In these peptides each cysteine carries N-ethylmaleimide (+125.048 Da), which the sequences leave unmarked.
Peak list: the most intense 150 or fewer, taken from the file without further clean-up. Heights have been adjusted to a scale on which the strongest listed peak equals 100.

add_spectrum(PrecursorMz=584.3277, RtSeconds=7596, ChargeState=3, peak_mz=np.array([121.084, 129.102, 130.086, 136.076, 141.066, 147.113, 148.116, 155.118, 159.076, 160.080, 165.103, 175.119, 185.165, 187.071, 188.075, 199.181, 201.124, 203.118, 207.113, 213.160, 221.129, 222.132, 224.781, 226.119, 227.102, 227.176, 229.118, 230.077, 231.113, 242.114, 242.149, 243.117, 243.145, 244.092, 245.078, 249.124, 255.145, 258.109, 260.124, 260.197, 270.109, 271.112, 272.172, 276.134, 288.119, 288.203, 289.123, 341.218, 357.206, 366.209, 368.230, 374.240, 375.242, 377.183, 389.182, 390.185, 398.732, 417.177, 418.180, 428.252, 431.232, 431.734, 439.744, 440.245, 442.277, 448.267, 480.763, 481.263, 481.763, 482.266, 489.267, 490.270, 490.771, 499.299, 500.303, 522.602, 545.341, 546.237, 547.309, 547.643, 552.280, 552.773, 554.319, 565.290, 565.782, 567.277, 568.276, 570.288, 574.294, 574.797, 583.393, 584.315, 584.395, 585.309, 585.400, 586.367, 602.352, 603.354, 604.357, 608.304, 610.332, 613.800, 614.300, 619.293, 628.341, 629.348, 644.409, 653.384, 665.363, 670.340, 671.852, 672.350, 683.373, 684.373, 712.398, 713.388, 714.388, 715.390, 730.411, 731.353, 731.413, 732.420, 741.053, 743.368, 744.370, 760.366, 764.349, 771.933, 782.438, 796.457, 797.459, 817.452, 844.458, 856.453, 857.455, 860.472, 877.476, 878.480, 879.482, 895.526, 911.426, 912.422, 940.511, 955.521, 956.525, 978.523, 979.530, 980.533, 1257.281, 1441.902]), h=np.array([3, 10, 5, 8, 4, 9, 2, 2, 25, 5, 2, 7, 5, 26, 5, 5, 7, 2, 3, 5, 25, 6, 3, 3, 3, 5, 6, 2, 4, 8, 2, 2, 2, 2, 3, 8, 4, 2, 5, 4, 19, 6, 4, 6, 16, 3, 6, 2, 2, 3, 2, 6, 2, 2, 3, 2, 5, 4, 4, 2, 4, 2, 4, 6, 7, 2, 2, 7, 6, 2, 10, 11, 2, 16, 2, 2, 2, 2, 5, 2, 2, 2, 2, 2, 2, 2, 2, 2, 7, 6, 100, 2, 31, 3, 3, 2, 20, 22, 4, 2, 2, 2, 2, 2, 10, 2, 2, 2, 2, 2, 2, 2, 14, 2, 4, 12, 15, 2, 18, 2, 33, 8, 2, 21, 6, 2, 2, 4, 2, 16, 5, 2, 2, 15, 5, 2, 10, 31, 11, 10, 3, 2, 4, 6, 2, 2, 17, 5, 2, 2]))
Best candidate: NKPETIIVLDEGPAVR
Confidence: 0.99
Modifications: none
Precursor mass error: -0.7 ppm
Explained intensity: 18%
Species: Drosophila melanogaster
Neutral mass: 1749.961 Da
What each peak is: 175.119 [y1+], 442.277 [y4+], 499.299 [y5+], 628.341 [y6+], 743.368 [y7+], 856.453 [y8+], 955.521 [y9+], 243.145 [b2+], 570.288 [b5+], 683.373 [b6+], 796.457 [b7+], 398.732 [b7++], 895.526 [b8+], 448.267 [b8++], 610.332 [y6-H2O+], 226.119 [b2-NH3+], 552.280 [b5-H2O+], 665.363 [b6-H2O+], 554.319 [int(PETII)], 653.384 [int(PETIIV)], 500.303 [y5+ isotope], 629.348 [y6+ isotope], 684.373 [b6+ isotope], 744.370 [y7+ isotope], 797.459 [b7+ isotope], 857.455 [y8+ isotope], 956.525 [y9+ isotope]
Looks chimeric with: DATFQLDNLK (2+), giving 147.113 [y1+], 187.071 [b2+], 260.197 [y2+], 288.119 [b3+], 374.240 [y3+], 489.267 [y4+], 602.352 [y5+], 730.411 [y6+], 877.476 [y7+], 978.523 [y8+]

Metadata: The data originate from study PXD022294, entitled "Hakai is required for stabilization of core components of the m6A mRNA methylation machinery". The specimen is from Drosophila melanogaster. Sample conditions: strain: S2R+; material: cells; genotype: control knockdown (lacZ dsRNA). The protease here was trypsin. Fragmentation by HCD; spectra measured on Q Exactive Plus.